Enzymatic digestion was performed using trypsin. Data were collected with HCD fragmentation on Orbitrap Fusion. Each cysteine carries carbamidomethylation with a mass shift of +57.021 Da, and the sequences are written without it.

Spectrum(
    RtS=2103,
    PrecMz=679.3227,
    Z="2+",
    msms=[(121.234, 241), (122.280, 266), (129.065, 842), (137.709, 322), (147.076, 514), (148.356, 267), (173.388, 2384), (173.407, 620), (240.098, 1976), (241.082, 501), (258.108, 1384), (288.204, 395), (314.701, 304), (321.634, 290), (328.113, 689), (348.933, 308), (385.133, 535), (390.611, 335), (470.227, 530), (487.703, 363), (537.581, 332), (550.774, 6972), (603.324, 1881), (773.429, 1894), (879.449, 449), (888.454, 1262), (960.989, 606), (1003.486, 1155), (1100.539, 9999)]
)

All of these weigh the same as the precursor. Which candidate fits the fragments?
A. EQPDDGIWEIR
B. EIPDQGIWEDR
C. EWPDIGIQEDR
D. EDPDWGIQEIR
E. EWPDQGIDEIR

The answer is A.

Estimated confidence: 99%
Annotated peaks: y2 at 288.204 | y4 at 603.324 | y6 at 773.429 | y7 at 888.454 | y8 at 1003.486 | y9 at 1100.539 | y9++ at 550.774 | b2 at 258.108 | b2-H2O at 240.098 | b2-NH3 at 241.082 | internal PDD at 328.113 | internal PDDG at 385.133